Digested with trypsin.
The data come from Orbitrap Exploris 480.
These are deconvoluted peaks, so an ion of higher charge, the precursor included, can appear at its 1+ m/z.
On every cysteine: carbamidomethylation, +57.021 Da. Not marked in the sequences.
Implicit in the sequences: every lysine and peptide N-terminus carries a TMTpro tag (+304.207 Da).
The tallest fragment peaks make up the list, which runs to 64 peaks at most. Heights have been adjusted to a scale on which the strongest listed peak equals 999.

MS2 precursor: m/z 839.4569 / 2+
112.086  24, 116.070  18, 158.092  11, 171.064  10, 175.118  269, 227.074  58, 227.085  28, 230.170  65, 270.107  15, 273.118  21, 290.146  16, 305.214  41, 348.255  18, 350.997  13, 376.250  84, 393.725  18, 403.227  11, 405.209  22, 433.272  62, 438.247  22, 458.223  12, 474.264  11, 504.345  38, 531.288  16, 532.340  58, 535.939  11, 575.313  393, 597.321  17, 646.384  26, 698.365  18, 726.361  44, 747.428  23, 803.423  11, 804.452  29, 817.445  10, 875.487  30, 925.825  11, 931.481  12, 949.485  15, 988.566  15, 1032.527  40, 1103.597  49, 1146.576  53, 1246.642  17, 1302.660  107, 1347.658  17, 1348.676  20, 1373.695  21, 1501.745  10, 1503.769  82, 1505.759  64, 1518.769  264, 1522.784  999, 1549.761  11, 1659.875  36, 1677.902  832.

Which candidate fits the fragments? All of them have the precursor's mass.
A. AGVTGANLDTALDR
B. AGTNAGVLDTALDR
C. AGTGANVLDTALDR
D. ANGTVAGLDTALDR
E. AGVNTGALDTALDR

E. Matched b and y ions by option: 15 for A, 13 for B, 13 for C, 14 for D and 19 for E.

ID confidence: near certain
Interpreted peaks: imm(R-NH3) 112.086 | y1-NH3 158.092 | y1 175.118 | y2-NH3 273.118 | y2 290.146 | tag ion 305.214 | a1 348.255 | b1 376.250 | y3 403.227 | b2 433.272 | y4 474.264 | a3 504.345 | b3 532.340 | y5 575.313 | b4 646.384 | b5 747.428 | y7 803.423 | b6 804.452 | b7 875.487 | y9 931.481 | b8 988.566 | y10 1032.527 | b9 1103.597 | y11 1146.576 | y13 1302.660 | prec 1677.902